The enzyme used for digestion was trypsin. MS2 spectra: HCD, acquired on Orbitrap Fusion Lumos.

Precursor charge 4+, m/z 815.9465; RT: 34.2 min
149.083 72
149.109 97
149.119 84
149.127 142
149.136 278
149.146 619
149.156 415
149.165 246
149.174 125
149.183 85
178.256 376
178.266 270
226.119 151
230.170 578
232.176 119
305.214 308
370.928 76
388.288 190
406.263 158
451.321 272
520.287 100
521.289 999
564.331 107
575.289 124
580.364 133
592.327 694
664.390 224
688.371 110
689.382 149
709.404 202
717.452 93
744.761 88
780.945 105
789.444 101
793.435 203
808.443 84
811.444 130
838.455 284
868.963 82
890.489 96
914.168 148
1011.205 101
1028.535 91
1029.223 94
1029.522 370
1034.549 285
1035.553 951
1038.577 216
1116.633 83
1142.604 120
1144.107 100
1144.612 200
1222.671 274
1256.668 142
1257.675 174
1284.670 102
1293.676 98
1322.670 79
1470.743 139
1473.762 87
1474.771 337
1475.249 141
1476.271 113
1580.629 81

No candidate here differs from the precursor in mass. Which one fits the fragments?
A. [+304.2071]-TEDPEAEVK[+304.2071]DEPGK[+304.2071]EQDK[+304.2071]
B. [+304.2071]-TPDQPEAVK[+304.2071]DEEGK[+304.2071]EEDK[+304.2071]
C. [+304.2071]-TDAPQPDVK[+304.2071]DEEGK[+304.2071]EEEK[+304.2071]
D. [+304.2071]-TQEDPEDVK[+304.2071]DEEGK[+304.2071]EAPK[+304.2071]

Which one? C, [+304.2071]-TDAPQPDVK[+304.2071]DEEGK[+304.2071]EEEK[+304.2071]. b and y ions matched to peaks: 3 for A, 3 for B, 18 for C and 3 for D.

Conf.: 0.99
Ion assignments: {"tag ion": 305.214, "b_1": 406.263, "y_1": 451.321, "b_2": 521.289, "a_3": 564.331, "y_2": 580.364, "b_3": 592.327, "y_6++": 664.390, "b_4": 689.382, "y_3": 709.404, "y_11+++": 744.761, "b_9++": 780.945, "y_8++": 793.435, "b_14+++": 808.443, "p-H2O++++": 811.444, "y_4": 838.455, "y_15+++": 890.489, "y_16+++": 914.168, "b_7": 1029.522, "y_11++": 1116.633, "y_13++": 1222.671}